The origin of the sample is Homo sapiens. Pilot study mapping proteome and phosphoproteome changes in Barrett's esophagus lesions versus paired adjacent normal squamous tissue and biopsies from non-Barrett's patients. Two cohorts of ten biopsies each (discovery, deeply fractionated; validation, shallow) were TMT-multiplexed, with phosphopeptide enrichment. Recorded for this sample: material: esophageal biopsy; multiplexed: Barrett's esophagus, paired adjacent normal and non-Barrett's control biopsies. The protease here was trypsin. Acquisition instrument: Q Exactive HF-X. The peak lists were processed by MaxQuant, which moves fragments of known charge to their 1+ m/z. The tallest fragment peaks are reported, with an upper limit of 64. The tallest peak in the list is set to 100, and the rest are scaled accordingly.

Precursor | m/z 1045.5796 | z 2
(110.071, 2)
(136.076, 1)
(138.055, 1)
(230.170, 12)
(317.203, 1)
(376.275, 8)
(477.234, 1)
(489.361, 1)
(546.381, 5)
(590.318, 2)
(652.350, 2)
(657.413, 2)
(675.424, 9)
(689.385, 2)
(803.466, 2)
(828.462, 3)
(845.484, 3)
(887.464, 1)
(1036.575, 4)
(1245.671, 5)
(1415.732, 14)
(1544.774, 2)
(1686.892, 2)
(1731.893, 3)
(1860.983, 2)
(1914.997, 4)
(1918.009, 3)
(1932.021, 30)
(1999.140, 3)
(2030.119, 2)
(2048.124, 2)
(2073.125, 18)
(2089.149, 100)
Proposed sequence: (tmt)-SC(cam)LVRPLMNDEGLK(tmt) (0.99)
Elemental formula: C84[13C]8H158N22[15N]2O26S2; Calculated monoisotopic mass: 2089.1430 Da; Error: +0.8 ppm; Matched intensity: 29%; Bonds covered: 9 of 13; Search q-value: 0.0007; Protein's organism: Homo sapiens
Peak labels:
y1 376.275
y2 489.361
y3 546.381
y4 675.424
y9 1245.671
b1 317.203
b2 477.234
b3 590.318
b4 689.385
b5 845.484
b10 1415.732
b11 1544.774
y4-18 657.413
b5-17 828.462
prec-18^2 1036.575
intact tag 230.170